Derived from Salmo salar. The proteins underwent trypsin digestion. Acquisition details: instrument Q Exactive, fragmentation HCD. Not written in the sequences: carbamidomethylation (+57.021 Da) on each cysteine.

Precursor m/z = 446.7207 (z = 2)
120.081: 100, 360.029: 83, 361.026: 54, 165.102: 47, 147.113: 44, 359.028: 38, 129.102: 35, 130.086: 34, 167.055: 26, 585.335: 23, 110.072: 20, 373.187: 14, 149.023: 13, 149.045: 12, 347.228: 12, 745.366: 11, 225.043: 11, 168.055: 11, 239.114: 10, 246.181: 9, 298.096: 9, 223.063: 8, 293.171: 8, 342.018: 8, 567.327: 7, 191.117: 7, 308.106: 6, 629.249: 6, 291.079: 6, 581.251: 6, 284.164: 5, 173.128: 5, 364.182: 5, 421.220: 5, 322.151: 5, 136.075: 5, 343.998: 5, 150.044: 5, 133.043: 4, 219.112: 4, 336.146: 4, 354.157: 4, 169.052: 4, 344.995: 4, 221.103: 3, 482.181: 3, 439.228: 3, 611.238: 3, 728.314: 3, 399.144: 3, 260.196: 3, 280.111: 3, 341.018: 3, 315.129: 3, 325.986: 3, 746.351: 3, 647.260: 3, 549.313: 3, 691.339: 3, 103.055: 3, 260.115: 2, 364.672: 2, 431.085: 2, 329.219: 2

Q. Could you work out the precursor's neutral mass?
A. M = (m/z − 1.00728) × 2 = 891.427 Da.

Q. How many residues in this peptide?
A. The peptide is 7 residues long.

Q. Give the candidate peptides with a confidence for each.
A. FCHTTVK
Chance of being right: 99%
Competing matches: -

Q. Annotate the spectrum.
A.
mz,ion
110.072,imm(H)
120.081,imm(F)
129.102,y1-H2O+
130.086,y1-NH3+
133.043,imm(C(cam))
147.113,y1+
221.103,int HT-H2O
239.114,int HT
246.181,y2+
280.111,a2+
284.164,y5-H2O++
293.171,y5++
298.096,int CH
308.106,b2+
315.129,b5-H2O++
329.219,y3-H2O+
347.228,y3+
364.182,y6-H2O++
364.672,y6-NH3++
373.187,y6++
399.144,int CHT
439.228,int HTTV
567.327,y5-H2O+
585.335,y5+
629.249,b5-H2O+
647.260,b5+
728.314,b6-H2O+
745.366,y6+

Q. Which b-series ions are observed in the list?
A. b2 and b5.

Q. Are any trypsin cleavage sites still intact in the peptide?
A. No missed sites.

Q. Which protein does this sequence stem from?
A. Inter-alpha-trypsin inhibitor heavy chain H2 (LOC106576198, A0A1S3N022), residues 76 to 82.

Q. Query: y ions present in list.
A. y1, y2, y3, y5 and y6.